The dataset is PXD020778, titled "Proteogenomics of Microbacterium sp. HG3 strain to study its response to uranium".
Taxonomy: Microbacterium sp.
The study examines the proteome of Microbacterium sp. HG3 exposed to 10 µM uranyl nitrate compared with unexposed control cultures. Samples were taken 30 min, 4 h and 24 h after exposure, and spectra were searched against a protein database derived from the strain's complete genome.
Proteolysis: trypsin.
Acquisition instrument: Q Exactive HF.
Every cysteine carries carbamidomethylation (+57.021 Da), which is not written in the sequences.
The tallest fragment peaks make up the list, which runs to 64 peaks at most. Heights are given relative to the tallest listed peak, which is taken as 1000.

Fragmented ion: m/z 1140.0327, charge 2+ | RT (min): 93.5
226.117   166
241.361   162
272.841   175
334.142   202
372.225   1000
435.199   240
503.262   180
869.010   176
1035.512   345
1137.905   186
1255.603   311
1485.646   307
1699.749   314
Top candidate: EFGFVTLDDGYSTGSSIMPQK
How sure: 90%
Alternatives: none found
Theoretical neutral mass: 2278.0464 Da
Intensity explained: 67%
Bonds covered: 6 of 20
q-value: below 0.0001
Protein: Argininosuccinate lyase (argH, A0AAD3X464)
Position in protein: 274-294
Observed mass: 2278.051 Da
Order not fixed by the main ion series: E1-G3, F4-L7, G10-Y11, S12-I17, P19-K21
Matched peaks: 372.225 [y3], 1035.512 [y10], 1255.603 [y12], 1485.646 [y14], 334.142 [b3], 503.262 [y4], 226.117 [int. PQ]